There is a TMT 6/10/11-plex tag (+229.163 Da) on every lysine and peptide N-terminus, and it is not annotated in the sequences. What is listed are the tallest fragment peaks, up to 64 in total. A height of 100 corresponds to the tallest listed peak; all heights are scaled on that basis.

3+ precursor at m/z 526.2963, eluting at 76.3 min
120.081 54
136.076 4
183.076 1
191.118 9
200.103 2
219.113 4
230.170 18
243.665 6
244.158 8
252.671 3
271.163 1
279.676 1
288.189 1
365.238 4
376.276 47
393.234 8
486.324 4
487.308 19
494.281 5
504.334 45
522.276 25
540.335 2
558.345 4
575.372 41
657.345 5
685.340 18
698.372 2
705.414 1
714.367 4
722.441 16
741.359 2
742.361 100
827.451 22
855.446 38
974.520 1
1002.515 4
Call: YEYGIFAQK
Confidence: 0.99
PTMs: only the fixed ones
Theoretical neutral mass: 1575.8703 Da
Precursor mass error: -2.0 ppm
Bonds covered: 8 of 8
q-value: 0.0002
From protein: Glycogen phosphorylase (Glyp, Q9XTL9)
Protein positions: 162-170
Peaks accounted for: 120.081 -> immonium F | 136.076 -> immonium Y | 191.118 -> FA-CO internal | 200.103 -> AQ internal | 219.113 -> FA internal | 230.170 -> cleaved tag | 244.158 -> y2-NH3²⁺ | 252.671 -> y2²⁺ | 279.676 -> y3-NH3²⁺ | 288.189 -> y3²⁺ | 365.238 -> a1 | 376.276 -> y1 | 393.234 -> b1 | 486.324 -> y2-H2O | 487.308 -> y2-NH3 | 494.281 -> a2 | 504.334 -> y2 | 522.276 -> b2 | 558.345 -> y3-NH3 | 575.372 -> y3 | 657.345 -> a3 | 685.340 -> b3 | 705.414 -> y4-NH3 | 714.367 -> a4 | 722.441 -> y4 | 742.361 -> b4 | 827.451 -> a5 | 855.446 -> b5 | 974.520 -> a6 | 1002.515 -> b6

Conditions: Derived from Drosophila melanogaster. Sample details: run type: fraction series; strain: w1118; material: thorax (skeletal muscle), male; mixed conditions: age 1 week and 8 weeks; fraction: 1. Protease used: trypsin. Data were collected with HCD fragmentation on Orbitrap Fusion.